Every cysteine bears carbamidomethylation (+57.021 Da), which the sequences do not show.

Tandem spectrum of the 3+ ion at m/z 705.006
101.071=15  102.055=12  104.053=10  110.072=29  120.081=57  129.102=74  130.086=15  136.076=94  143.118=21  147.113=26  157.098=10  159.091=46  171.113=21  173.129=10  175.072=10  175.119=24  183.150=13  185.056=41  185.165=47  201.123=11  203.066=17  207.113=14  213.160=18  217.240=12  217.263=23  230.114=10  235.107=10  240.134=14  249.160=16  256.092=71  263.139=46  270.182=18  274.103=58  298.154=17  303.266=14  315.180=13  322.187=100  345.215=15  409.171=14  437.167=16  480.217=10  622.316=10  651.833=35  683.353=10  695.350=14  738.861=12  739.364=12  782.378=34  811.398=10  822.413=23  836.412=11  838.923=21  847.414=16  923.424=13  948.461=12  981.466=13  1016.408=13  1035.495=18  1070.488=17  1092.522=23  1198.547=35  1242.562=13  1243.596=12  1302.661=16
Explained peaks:
| m/z | ion |
|---|---|
| 175.12 | y1 +R |
| 322.19 | y2 +F |
| 683.35 | y5 +VFD |
| 948.46 | y7 +HQ |
| 1035.50 | y8 +S |
| 1092.52 | y9 +G |
| 1302.66 | y11 +PL |
| 651.83 | y11++ |
| 695.35 | y12++ +S |
| 738.86 | y13++ +S |
| 782.38 | y14++ +S |
| 838.92 | y15++ +I |
| 203.07 | b2 +DS |
| 274.10 | b3 +A |
| 437.17 | b4 +Y |
| 185.06 | b2-H2O |
| 256.09 | b3-H2O |
| 175.07 | a2 |
| 409.17 | a4 |
| 143.12 | LG-CO internal |
| 171.11 | LG internal |
| 173.13 | IS-CO internal |
| 201.12 | IS internal |
| 207.11 | AY-CO internal |
| 235.11 | AY internal |
| 101.07 | imm(Q) |
| 110.07 | imm(H) |
| 120.08 | imm(F) |
| 136.08 | imm(Y) |
| 739.36 | y13++ M+1 |
Leading candidate: DSAYISSSPLGSHQVFDFR (confidence 99%)
Modifications: none
Elemental formula: C94H137N25O31
Calculated mass: 2111.9912 Da
Share of listed intensity explained: 56%
Backbone bonds with an ion: 13 of 18
From protein: Protein TANC2 (TANC2, Q9HCD6)
Position in protein: 1451-1469
Species: Homo sapiens
Residues whose order the peaks leave open: D1-S2, P9-L10, H13-Q14, V15-D17

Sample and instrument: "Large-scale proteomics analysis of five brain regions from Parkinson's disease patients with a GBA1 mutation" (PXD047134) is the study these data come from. The sample was obtained from Homo sapiens. Sample conditions: material: brain tissue; clinical group: control. Proteins were digested with trypsin. Peptides were fragmented with HCD and the spectra were recorded on Q Exactive HF.